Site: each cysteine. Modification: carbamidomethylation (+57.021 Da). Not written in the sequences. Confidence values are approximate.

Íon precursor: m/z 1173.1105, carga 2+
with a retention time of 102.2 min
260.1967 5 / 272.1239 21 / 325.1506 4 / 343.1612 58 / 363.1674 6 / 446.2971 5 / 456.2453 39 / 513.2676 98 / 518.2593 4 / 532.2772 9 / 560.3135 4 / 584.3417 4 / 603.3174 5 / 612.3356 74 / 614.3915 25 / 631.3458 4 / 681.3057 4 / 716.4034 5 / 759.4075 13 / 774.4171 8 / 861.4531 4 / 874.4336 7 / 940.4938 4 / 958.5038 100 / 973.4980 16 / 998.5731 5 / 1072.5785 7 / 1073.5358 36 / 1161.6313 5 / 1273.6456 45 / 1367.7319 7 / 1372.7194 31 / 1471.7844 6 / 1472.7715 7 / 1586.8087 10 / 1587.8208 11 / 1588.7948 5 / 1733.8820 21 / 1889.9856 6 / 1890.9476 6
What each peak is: 260.1967 = y2 | 272.1239 = b2 | 325.1506 = b3-H2O | 343.1612 = b3 | 446.2971 = y4 | 456.2453 = b4 | 513.2676 = b5 | 584.3417 = a6 | 612.3356 = b6 | 614.3915 = y6 | 759.4075 = b7 | 774.4171 = y7 | 861.4531 = y8 | 874.4336 = b8 | 940.4938 = y9-H2O | 958.5038 = y9 | 973.4980 = b9 | 1072.5785 = b10 | 1073.5358 = y10 | 1273.6456 = y12 | 1372.7194 = y13 | 1471.7844 = y14 | 1586.8087 = y15 | 1587.8208 = y15 M+1 | 1733.8820 = y16 | 1889.9856 = y18
ID: [+43.0058]-DIALGVFDVVVTDPSCPASVLK
Posterior probability: 99%
Close rivals: none in contention
Molecular formula: C104H169N25O34S; Monoisotopic mass: 2344.1984 Da; Precursor mass error: +3.4 ppm; Share of listed intensity explained: 90%; Protein match: TP53-binding protein 1 (TP53BP1, Q12888); Location: 1911-1932; Taxon: Homo sapiens; Measured neutral mass: 2344.206 Da

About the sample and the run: The biological source of the sample is Homo sapiens. The sample: strain: U2OS; treatment: untreated; time: 0 h; extract: His10-SUMO-2 conjugate purification (denaturing). Proteolytic enzyme: trypsin. These are HCD spectra.